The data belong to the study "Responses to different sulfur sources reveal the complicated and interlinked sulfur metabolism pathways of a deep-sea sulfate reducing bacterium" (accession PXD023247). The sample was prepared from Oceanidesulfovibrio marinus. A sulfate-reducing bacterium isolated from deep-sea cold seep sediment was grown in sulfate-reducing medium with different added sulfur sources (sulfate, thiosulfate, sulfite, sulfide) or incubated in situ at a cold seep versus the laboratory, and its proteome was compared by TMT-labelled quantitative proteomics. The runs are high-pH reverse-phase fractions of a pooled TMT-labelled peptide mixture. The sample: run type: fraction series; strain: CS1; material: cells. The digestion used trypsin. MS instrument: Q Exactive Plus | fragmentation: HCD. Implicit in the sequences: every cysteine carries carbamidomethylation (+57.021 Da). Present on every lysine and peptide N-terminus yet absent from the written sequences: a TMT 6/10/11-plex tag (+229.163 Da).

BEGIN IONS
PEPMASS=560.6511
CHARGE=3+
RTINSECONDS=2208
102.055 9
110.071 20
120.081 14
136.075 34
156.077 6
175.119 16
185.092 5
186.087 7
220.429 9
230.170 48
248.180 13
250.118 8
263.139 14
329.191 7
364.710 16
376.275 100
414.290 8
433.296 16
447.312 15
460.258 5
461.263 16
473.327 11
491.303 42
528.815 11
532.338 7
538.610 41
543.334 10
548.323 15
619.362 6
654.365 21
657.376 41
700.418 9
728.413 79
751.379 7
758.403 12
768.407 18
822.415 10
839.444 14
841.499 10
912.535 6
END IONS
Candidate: AIENALANYDK
Reliability: very high, 99%
Alternatives: none
Modified residues: only the fixed ones
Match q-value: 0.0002
From protein: Lon protease (lon, A0ABX6NC79)
Organism: Oceanidesulfovibrio marinus
Measured neutral mass: 1678.931 Da
Order taken from the database: A1-I2
Peaks accounted for: 102.055: Imm-E, 136.075: Imm-Y, 186.087: internal NA, 230.170: intact tag, 376.275: y1, 414.290: b2, 491.303: y2, 543.334: b3, 654.365: y3, 657.376: b4, 700.418: a5, 728.413: b5, 751.379: y4-NH3, 768.407: y4, 822.415: y5-NH3, 839.444: y5, 841.499: b6, 912.535: b7